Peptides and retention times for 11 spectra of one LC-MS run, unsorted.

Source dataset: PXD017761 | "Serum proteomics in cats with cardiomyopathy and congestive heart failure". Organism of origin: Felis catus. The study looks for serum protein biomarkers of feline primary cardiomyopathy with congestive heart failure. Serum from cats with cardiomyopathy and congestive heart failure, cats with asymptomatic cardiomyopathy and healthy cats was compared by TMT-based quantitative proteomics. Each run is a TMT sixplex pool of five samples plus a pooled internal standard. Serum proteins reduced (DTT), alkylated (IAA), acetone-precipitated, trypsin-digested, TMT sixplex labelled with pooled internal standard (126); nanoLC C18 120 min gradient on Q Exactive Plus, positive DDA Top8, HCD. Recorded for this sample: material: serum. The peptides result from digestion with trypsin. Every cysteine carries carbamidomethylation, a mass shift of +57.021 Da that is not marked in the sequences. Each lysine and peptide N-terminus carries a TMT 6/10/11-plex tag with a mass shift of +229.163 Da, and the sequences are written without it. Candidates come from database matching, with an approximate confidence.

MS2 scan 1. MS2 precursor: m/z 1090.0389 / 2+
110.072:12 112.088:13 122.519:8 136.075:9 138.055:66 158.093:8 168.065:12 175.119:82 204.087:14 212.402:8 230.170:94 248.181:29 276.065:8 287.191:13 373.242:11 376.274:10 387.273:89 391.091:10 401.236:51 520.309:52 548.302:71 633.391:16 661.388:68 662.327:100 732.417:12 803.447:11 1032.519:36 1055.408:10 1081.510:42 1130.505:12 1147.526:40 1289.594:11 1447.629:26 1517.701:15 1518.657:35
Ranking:
* GNFLAANDQELDCDVLR (confident)
Assignments:
175.12 → y1 +R
387.27 → y3 +VL
662.33 → y5 +CD
1147.53 → y9
1447.63 → y12 +AND
1518.66 → y13 +A
287.19 → b1 +G
401.24 → b2 +N
548.30 → b3 +F
661.39 → b4 +L
732.42 → b5 +A
803.45 → b6 +A
1032.52 → b8 +ND
158.09 → y1-17
1130.51 → y9-17
373.24 → a2
520.31 → a3
633.39 → a4
1081.51 → precursor-17(2+)
276.07 → internal DC
391.09 → internal DCD
112.09 → imm R-17
230.17 → cleaved tag
Retention time: 82.7 min

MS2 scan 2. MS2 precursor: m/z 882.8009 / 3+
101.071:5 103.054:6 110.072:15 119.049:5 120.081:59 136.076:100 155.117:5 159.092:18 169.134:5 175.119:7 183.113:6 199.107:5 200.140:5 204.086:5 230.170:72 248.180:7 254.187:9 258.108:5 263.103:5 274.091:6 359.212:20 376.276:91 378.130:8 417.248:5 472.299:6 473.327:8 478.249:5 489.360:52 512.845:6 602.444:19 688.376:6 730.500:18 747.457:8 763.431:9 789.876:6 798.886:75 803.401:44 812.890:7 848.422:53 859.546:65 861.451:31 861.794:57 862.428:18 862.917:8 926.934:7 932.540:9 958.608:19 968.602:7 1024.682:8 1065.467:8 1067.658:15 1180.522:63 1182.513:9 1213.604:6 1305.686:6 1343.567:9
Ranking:
* ELSEDFDDYVM(+15.99)VVEQIIK (probable)
Assignments:
376.28 → y1 +K
489.36 → y2 +I
602.44 → y3 +I
730.50 → y4 +Q
859.55 → y5 +E
958.61 → y6 +V
359.21 → b1 +E
472.30 → b2 +L
688.38 → b4 +SE
803.40 → b5 +D
1180.52 → b8 +FDD
258.11 → internal EQ
263.10 → internal DF
378.13 → internal DFD
101.07 → imm Q
120.08 → imm F
136.08 → imm Y
230.17 → cleaved tag
Retention time: 111.5 min

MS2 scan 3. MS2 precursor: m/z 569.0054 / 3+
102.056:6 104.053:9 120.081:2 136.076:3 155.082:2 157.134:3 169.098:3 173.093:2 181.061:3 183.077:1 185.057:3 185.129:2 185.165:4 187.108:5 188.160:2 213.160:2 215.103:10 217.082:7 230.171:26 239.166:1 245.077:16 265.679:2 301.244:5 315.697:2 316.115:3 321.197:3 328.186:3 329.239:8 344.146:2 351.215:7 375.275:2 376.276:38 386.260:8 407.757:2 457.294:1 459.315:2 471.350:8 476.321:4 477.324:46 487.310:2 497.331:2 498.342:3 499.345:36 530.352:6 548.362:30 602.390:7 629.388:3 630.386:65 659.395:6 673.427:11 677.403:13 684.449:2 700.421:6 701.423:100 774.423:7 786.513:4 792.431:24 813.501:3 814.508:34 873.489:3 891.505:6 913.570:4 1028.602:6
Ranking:
* VGLMAIVDEATK (confident)
Assignments:
376.28 → y1 +K
477.32 → y2 +T
239.17 → y2(2+)
548.36 → y3 +A
677.40 → y4 +E
792.43 → y5 +D
891.51 → y6 +V
329.24 → b1 +V
386.26 → b2 +G
499.35 → b3 +L
630.39 → b4 +M
701.42 → b5 +A
814.51 → b6 +I
913.57 → b7 +V
1028.60 → b8 +D
459.32 → y2-18
530.35 → y3-18
265.68 → y3-18(2+)
659.40 → y4-18
774.42 → y5-18
873.49 → y6-18
301.24 → a1
471.35 → a3
602.39 → a4
673.43 → a5
786.51 → a6
155.08 → internal AT-18
157.13 → internal AI-28
173.09 → internal AT
185.13 → internal AI
185.17 → internal IV-28
187.11 → internal VD-28
213.16 → internal IV
215.10 → internal VD
217.08 → internal DE-28
245.08 → internal DE
316.12 → internal DEA
328.19 → internal IVD
344.15 → internal VDE
102.06 → imm E
104.05 → imm M
230.17 → cleaved tag
Retention time: 97.0 min

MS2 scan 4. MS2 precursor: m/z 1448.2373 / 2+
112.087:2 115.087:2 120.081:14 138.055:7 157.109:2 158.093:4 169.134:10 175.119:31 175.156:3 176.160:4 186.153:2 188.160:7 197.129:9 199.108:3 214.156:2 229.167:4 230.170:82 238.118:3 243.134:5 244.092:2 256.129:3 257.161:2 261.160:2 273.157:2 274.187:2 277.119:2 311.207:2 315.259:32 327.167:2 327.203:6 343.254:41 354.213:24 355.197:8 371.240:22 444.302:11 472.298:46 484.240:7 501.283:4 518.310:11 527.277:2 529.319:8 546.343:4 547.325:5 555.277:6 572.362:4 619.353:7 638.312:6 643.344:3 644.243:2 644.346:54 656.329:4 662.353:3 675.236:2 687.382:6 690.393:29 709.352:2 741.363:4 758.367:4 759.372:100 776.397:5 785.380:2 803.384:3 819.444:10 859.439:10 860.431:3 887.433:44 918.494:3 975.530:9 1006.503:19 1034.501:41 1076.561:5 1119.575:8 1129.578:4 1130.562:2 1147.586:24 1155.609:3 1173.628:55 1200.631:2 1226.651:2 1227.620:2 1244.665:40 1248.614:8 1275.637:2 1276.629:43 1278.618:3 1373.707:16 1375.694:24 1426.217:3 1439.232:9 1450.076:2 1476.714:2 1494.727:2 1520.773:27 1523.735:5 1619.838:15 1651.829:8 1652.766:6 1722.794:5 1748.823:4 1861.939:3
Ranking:
* LEGDDQFLEVFEAPTGVEATFPVR (confident)
Assignments:
175.12 → y1 +R
274.19 → y2 +V
371.24 → y3 +P
518.31 → y4 +F
619.35 → y5 +T
690.39 → y6 +A
819.44 → y7 +E
975.53 → y9 +GV
1173.63 → y11 +PT
1244.67 → y12 +A
1373.71 → y13 +E
1520.77 → y14 +F
1619.84 → y15 +V
343.25 → b1 +L
472.30 → b2 +E
529.32 → b3 +G
644.35 → b4 +D
759.37 → b5 +D
887.43 → b6 +Q
1034.50 → b7 +F
1147.59 → b8 +L
1276.63 → b9 +E
1375.69 → b10 +V
157.11 → y1-18
158.09 → y1-17
257.16 → y2-17
354.21 → y3-17
501.28 → y4-17
1155.61 → y11-18
1226.65 → y12-18
741.36 → b5-18
1129.58 → b8-18
1130.56 → b8-17
315.26 → a1
444.30 → a2
859.44 → a6
1006.50 → a7
1439.23 → precursor-18(2+)
169.13 → internal PV-28
197.13 → internal PV
199.11 → internal PT
238.12 → internal PTG-18
243.13 → internal LE
244.09 → internal DQ
256.13 → internal PTG
261.16 → internal FL
277.12 → internal FE
327.17 → internal APTG
355.20 → internal PTGV
484.24 → internal PTGVE
555.28 → internal PTGVEA
112.09 → imm R-17
120.08 → imm F
230.17 → cleaved tag
Retention time: 108.0 min

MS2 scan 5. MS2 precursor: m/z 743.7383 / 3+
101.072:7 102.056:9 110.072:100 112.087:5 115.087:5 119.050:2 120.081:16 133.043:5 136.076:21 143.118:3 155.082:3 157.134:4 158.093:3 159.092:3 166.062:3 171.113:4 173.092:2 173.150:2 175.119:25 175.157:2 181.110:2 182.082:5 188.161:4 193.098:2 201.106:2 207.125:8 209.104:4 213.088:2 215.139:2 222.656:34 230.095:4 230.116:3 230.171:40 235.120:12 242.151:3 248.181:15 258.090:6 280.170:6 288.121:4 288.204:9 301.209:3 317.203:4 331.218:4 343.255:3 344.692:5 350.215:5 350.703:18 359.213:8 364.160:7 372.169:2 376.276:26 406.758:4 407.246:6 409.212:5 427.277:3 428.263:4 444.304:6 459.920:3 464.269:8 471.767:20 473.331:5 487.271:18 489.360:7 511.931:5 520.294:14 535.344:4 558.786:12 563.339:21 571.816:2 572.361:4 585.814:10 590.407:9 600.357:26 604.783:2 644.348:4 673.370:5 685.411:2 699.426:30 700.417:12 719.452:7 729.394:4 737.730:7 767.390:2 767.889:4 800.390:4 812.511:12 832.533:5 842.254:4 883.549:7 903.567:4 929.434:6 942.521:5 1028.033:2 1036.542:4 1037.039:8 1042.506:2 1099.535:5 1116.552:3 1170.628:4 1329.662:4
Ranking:
* EQLVLATEGLEEEDRLR (confident)
Assignments:
175.12 → y1 +R
288.20 → y2 +L
444.30 → y3 +R
222.66 → y3(2+)
280.17 → y4(2+) +D
344.69 → y5(2+) +E
409.21 → y6(2+) +E
558.79 → y9(2+) +GLE
359.21 → b1 +E
487.27 → b2 +Q
600.36 → b3 +L
699.43 → b4 +V
812.51 → b5 +L
883.55 → b6 +A
158.09 → y1-17
427.28 → y3-17
800.39 → y6-17
929.43 → y7-17
1099.54 → y9-17
331.22 → a1
572.36 → a3
737.73 → precursor-18(3+)
288.12 → internal TEG
101.07 → imm Q
102.06 → imm E
112.09 → imm R-17
230.17 → cleaved tag
Retention time: 79.5 min

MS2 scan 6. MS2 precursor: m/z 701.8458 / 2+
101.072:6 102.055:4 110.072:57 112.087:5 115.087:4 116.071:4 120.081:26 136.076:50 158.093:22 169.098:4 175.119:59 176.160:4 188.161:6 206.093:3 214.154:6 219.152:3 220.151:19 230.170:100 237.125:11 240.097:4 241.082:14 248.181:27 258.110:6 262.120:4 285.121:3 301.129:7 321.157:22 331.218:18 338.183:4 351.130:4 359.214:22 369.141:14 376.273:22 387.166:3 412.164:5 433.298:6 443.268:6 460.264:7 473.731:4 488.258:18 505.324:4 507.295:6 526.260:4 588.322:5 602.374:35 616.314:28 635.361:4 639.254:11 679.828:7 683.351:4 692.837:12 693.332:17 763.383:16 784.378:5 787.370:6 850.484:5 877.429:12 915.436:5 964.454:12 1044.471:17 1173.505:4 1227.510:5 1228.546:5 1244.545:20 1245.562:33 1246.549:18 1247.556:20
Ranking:
* EEQFNSTYR (confident)
Assignments:
175.12 → y1 +R
338.18 → y2 +Y
526.26 → y4 +ST
787.37 → y6 +FN
915.44 → y7 +Q
1044.47 → y8 +E
359.21 → b1 +E
488.26 → b2 +E
616.31 → b3 +Q
763.38 → b4 +F
877.43 → b5 +N
964.45 → b6 +S
1228.55 → b8 +TY
158.09 → y1-17
321.16 → y2-17
331.22 → a1
460.26 → a2
588.32 → a3
692.84 → precursor-18(2+)
693.33 → precursor-17(2+)
240.10 → internal EQ-18
258.11 → internal EQ
262.12 → internal FN
101.07 → imm Q
102.06 → imm E
112.09 → imm R-17
120.08 → imm F
136.08 → imm Y
230.17 → cleaved tag
Retention time: 52.5 min

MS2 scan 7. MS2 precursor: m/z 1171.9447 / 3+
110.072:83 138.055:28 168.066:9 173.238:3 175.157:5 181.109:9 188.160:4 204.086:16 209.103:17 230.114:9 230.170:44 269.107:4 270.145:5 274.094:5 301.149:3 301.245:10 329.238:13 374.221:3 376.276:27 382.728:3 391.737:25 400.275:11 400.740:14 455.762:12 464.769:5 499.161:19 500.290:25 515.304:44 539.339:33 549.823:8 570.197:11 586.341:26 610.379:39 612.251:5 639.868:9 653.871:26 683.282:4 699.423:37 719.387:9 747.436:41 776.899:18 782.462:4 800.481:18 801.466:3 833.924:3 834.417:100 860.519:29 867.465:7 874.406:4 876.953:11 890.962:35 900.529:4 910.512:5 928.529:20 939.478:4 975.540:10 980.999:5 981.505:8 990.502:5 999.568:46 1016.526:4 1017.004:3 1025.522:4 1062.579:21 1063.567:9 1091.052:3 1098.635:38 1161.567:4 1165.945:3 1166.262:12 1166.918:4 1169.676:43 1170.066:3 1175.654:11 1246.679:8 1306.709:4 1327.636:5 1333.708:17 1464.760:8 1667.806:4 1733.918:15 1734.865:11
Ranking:
* VADALTQAVAHMDDLPTAMSALSDLHAYK (confident)
Assignments:
376.28 → y1 +K
539.34 → y2 +Y
610.38 → y3 +A
747.44 → y4 +H
374.22 → y4(2+)
860.52 → y5 +L
975.54 → y6 +D
1062.58 → y7 +S
1175.65 → y8 +L
1246.68 → y9 +A
1333.71 → y10 +S
1464.76 → y11 +M
1733.92 → y14 +PTA
867.47 → y14(2+)
981.51 → y16(2+) +DL
329.24 → b1 +V
400.28 → b2 +A
515.30 → b3 +D
586.34 → b4 +A
699.42 → b5 +L
800.48 → b6 +T
928.53 → b7 +Q
999.57 → b8 +A
1098.64 → b9 +V
1169.68 → b10 +A
1306.71 → b11 +H
653.87 → b11(2+)
719.39 → b12(2+) +M
776.90 → b13(2+) +D
1667.81 → b14 +D
834.42 → b14(2+)
890.96 → b15(2+) +L
939.48 → b16(2+) +P
1025.52 → b18(2+) +TA
1091.05 → b19(2+) +M
1170.07 → b21(2+) +SA
1327.64 → b24(2+) +LSD
782.46 → b6-18
910.51 → b7-18
981.00 → b17-18(2+)
1016.53 → b18-18(2+)
1017.00 → b18-17(2+)
1161.57 → b21-17(2+)
301.25 → a1
900.53 → a7
1165.95 → precursor-18(3+)
1166.26 → precursor-17(3+)
181.11 → internal AH-28
209.10 → internal AH
230.11 → internal TQ
269.11 → internal HM
270.15 → internal PTA
301.15 → internal TQA
499.16 → internal HMDD
110.07 → imm H
230.17 → cleaved tag
Retention time: 105.6 min

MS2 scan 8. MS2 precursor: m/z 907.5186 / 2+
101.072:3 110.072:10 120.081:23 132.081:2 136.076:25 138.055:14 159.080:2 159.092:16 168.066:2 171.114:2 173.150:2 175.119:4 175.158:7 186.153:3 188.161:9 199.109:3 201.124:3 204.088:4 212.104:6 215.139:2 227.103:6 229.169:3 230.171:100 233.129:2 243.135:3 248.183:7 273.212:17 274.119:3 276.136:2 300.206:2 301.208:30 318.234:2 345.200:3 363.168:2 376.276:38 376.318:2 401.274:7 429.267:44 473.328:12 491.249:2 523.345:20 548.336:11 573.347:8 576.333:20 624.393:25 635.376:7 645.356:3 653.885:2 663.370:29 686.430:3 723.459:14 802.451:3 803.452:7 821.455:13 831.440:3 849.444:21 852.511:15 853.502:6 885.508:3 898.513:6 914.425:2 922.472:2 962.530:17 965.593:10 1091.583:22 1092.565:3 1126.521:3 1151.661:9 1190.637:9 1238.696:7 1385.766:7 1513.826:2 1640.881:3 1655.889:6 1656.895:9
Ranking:
* AQFSWIEVTFK (confident)
Assignments:
376.28 → y1 +K
523.35 → y2 +F
624.39 → y3 +T
723.46 → y4 +V
852.51 → y5 +E
965.59 → y6 +I
1151.66 → y7 +W
1238.70 → y8 +S
1385.77 → y9 +F
1513.83 → y10 +Q
301.21 → b1 +A
429.27 → b2 +Q
576.33 → b3 +F
663.37 → b4 +S
849.44 → b5 +W
962.53 → b6 +I
1091.58 → b7 +E
1190.64 → b8 +V
645.36 → b4-18
831.44 → b5-18
273.21 → a1
401.27 → a2
548.34 → a3
635.38 → a4
821.46 → a5
898.51 → precursor-18(2+)
201.12 → internal VT
215.14 → internal IE-28
243.14 → internal IE
274.12 → internal SW
276.14 → internal QF
363.17 → internal QFS
101.07 → imm Q
120.08 → imm F
159.09 → imm W
230.17 → cleaved tag
Retention time: 99.2 min

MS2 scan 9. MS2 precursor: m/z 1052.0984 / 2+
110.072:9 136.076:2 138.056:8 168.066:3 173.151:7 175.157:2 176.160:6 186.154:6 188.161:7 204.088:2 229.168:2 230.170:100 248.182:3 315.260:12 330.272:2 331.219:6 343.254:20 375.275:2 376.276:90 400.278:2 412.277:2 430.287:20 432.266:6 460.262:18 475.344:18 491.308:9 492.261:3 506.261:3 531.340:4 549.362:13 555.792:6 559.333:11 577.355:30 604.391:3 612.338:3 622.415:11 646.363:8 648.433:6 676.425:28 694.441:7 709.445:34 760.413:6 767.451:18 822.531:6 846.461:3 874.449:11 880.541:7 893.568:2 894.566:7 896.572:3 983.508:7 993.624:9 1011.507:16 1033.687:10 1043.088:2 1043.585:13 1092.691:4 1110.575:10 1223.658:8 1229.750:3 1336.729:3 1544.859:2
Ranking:
* TEVSNNHVLIYLDK (confident)
Assignments:
376.28 → y1 +K
491.31 → y2 +D
604.39 → y3 +L
767.45 → y4 +Y
880.54 → y5 +I
993.62 → y6 +L
1092.69 → y7 +V
1229.75 → y8 +H
1544.86 → y11 +SNN
331.22 → b1 +T
460.26 → b2 +E
559.33 → b3 +V
646.36 → b4 +S
760.41 → b5 +N
874.45 → b6 +N
1011.51 → b7 +H
506.26 → b7(2+)
1110.58 → b8 +V
555.79 → b8(2+)
1223.66 → b9 +L
612.34 → b9(2+)
1336.73 → b10 +I
432.27 → a2
531.34 → a3
983.51 → a7
1043.09 → precursor-18(2+)
1043.59 → precursor-17(2+)
110.07 → imm H
136.08 → imm Y
230.17 → cleaved tag
Retention time: 73.4 min

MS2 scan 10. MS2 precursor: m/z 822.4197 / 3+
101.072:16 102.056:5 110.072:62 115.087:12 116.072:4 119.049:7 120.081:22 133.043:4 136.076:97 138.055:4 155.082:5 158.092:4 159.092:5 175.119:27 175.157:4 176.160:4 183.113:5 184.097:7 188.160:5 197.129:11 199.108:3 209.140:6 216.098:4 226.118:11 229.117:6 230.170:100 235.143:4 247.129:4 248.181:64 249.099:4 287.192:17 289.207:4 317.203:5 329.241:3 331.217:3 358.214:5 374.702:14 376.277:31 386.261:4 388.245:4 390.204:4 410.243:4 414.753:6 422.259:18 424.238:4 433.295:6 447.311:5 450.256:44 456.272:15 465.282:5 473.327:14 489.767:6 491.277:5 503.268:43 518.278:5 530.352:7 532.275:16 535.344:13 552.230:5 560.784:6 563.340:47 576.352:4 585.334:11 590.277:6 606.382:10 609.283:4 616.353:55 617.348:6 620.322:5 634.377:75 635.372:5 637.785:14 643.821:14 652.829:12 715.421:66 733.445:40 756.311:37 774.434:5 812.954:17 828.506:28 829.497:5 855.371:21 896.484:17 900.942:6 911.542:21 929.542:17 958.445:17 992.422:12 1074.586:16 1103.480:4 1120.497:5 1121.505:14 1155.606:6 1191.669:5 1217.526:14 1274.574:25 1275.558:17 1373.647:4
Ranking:
* SADLVLTYVGPQHVGNYSCR (confident)
Assignments:
175.12 → y1 +R
756.31 → y6
855.37 → y7 +V
992.42 → y8 +H
1120.50 → y9 +Q
609.28 → y10(2+) +P
1274.57 → y11 +G
637.79 → y11(2+)
1373.65 → y12 +V
317.20 → b1 +S
388.25 → b2 +A
503.27 → b3 +D
616.35 → b4 +L
715.42 → b5 +V
828.51 → b6 +L
929.54 → b7 +T
1191.67 → b9 +YV
158.09 → y1-17
1103.48 → y9-17
552.23 → y9-17(2+)
911.54 → b7-18
1074.59 → b8-18
289.21 → a1
101.07 → imm Q
110.07 → imm H
133.04 → imm C(cam)
136.08 → imm Y
230.17 → cleaved tag
Retention time: 75.7 min

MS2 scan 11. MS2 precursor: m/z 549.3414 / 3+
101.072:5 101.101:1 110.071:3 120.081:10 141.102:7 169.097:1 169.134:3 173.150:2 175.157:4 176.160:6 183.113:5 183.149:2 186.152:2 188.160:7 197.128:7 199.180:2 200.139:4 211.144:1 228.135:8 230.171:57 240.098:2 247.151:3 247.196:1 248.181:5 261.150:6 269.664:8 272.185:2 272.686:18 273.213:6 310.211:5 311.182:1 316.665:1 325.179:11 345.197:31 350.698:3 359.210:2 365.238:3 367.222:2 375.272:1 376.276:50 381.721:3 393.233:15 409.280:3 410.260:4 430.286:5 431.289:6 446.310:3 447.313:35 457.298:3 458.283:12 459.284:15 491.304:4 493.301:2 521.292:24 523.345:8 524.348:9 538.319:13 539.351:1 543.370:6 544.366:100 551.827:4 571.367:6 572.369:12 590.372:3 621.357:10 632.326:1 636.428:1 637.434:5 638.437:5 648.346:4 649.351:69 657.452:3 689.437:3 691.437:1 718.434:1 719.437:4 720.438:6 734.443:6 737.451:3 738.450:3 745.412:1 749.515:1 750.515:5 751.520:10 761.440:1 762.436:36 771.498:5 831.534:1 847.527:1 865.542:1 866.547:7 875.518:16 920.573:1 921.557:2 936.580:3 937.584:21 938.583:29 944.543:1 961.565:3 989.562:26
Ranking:
* YQQILNIPAK (confident)
Assignments:
376.28 → y1 +K
447.31 → y2 +A
544.37 → y3 +P
272.69 → y3(2+)
657.45 → y4 +I
771.50 → y5 +N
393.23 → b1 +Y
521.29 → b2 +Q
649.35 → b3 +Q
762.44 → b4 +I
875.52 → b5 +L
989.56 → b6 +N
430.29 → y2-17
632.33 → b3-17
745.41 → b4-17
365.24 → a1
493.30 → a2
621.36 → a3
734.44 → a4
847.53 → a5
961.57 → a6
141.10 → internal PA-28
169.10 → internal PA
183.15 → internal IP-28
200.14 → internal LN-28
211.14 → internal IP
228.14 → internal LN
101.07 → imm Q
230.17 → cleaved tag
Retention time: 79.6 min